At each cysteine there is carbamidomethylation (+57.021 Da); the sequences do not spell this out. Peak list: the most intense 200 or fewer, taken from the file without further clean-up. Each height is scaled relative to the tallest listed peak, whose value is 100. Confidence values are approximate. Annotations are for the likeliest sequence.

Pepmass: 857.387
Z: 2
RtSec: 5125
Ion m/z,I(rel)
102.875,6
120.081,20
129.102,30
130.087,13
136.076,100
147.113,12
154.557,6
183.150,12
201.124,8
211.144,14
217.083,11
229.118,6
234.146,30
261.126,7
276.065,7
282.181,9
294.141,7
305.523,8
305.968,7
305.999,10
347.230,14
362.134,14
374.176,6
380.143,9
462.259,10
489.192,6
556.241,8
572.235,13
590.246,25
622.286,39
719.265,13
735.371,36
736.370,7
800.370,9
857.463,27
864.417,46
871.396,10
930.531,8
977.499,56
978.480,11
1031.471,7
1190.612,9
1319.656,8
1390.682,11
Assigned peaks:
m/z 147.113: y(1)
m/z 234.146: y(2)
m/z 347.230: y(3)
m/z 462.259: y(4)
m/z 622.286: y(5)
m/z 735.371: y(6)
m/z 864.417: y(7)
m/z 977.499: y(8)
m/z 374.176: b(3)
m/z 489.192: b(4)
m/z 590.246: b(5)
m/z 129.102: y(1)-H2O
m/z 130.087: y(1)-NH3
m/z 572.235: b(5)-H2O
m/z 719.265: b(6)-H2O
m/z 201.124: int(LS)
m/z 217.083: int(DT)
m/z 229.118: int(DL)
m/z 261.126: int(M[Oxidation]L)
m/z 276.065: int(CD)
m/z 136.076: immonium Y
m/z 736.370: y(6) iso1
Interpretation: [Gln->pyro-Glu]-QVYDTM[Oxidation]LEICDLSK
Estimated probability: 99%
Formula: C73H116N16O27S2
Intensity explained: 68%
Source protein: Glycine--tRNA ligase beta subunit (glyS, Q182B8)
Position in protein: 671-684
Precursor neutral mass: 1712.759 Da

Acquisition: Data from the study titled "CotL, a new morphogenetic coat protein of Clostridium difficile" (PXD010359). The sample was taken from Clostridioides difficile 630. Experimental condition: strain: 630; material: spores; extract: total spore proteins, urea 8 M. Proteins were digested with trypsin. Measured on Q Exactive HF (HCD).